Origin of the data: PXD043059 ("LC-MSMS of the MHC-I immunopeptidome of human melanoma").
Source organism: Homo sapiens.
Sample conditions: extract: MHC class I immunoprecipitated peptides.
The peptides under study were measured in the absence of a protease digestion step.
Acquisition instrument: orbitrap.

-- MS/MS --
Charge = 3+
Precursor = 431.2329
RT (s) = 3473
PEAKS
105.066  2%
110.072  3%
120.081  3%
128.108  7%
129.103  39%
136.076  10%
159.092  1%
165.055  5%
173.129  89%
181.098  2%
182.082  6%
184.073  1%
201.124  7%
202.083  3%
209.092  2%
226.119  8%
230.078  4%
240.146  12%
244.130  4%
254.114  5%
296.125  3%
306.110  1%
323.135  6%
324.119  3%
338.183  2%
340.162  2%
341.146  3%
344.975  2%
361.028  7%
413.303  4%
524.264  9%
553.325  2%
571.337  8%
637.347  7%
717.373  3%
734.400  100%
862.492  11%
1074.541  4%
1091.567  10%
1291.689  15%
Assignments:
| m/z | ion |
|---|---|
| 136.076 | imm. Y |
| 159.092 | imm. W |
| 173.129 | a2 |
| 182.082 | y1 |
| 201.124 | b2 |
| 202.083 | int(ND-CO) |
| 230.078 | int(ND) |
| 244.130 | int(DK) |
| 338.183 | y2 |
| 524.264 | y3 |
| 553.325 | int(PLWR) |
| 637.347 | y4 |
| 717.373 | y5-NH3 |
| 734.400 | y5 |
| 862.492 | y6 |
| 1074.541 | y8-NH3 |
| 1091.567 | y8 |
| 1291.689 | parent |
Candidate: SINDKPLWRY 0.99
Explained intensity: 69%
Cleavages seen: 7 of 9
Protein: Teneurin-4 (TENM4, Q6N022)
Protein positions: 2206-2215
Taxon: Homo sapiens
Precursor neutral mass: 1290.677 Da
Stretches of unproven order: S1-I2, N3-D4